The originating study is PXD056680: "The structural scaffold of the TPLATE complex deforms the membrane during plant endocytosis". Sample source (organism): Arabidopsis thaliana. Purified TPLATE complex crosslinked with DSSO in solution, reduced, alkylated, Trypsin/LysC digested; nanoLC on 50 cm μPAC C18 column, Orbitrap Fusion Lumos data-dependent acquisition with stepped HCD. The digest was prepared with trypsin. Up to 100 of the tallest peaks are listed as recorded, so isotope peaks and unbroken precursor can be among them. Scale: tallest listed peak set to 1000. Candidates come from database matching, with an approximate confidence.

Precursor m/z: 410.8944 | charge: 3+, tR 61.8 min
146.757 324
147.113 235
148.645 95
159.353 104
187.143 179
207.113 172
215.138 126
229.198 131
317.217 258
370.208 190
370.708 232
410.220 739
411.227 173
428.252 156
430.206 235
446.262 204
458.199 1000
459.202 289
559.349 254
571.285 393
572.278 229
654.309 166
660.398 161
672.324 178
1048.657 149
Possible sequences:
- (+57.02)-RDELTLEGIK - 60%
- RDE(+57.02)LTLEGIK - 5%
The site of the modification is ambiguous.
Peak assignments, assuming the first: y1 at 147.113, y3 at 317.217, y4 at 446.262, y5 at 559.349, y6 at 660.398, b3 at 458.199, b4 at 571.285, b5 at 672.324, y4-18 at 428.252, b5-18 at 654.309, a3 at 430.206, LT-28 internal at 187.143, LT internal at 215.138, b3 isotope at 459.202